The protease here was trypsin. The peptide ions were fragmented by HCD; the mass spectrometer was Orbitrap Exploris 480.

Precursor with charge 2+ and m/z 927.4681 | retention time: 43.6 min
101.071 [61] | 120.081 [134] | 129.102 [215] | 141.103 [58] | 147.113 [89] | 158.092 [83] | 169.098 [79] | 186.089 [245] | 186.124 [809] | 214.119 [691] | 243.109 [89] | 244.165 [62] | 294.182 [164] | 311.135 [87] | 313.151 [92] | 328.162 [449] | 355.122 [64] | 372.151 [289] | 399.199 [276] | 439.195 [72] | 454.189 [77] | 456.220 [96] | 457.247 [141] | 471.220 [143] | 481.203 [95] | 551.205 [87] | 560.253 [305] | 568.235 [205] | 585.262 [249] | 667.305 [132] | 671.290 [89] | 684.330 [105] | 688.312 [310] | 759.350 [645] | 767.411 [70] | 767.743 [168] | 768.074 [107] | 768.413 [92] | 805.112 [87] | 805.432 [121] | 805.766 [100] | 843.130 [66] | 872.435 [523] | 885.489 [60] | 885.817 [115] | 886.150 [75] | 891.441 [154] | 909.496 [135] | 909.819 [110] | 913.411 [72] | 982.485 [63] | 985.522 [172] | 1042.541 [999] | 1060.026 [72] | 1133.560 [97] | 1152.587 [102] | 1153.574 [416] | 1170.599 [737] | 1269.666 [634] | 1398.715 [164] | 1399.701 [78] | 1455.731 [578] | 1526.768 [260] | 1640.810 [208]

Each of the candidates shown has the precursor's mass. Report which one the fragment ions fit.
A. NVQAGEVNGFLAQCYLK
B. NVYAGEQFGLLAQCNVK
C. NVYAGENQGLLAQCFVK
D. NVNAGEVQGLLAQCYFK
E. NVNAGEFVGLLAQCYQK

NVNAGEVQGLLAQCYFK, choice D. Matched b and y fragment ions: 5 for A, 3 for B, 3 for C, 21 for D and 11 for E.

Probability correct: 99%
Explained peaks:
101.071	imm(Q)
120.081	imm(F)
129.102	y1-H2O
147.113	y1
158.092	NA-CO internal
186.089	NA internal
186.124	a2
214.119	b2
243.109	NAG internal
294.182	y2
311.135	b3-NH3
328.162	b3
372.151	NAGE internal
399.199	b4
439.195	b5-NH3
456.220	b5
457.247	y3
560.253	y4
568.235	b6-NH3
585.262	b6
667.305	b7-NH3
671.290	y5-NH3
684.330	b7
688.312	y5
759.350	y6
872.435	y7
985.522	y8
1042.541	y9
1153.574	y10-NH3
1170.599	y10
1269.666	y11
1398.715	y12
1455.731	y13
1526.768	y14
1640.810	y15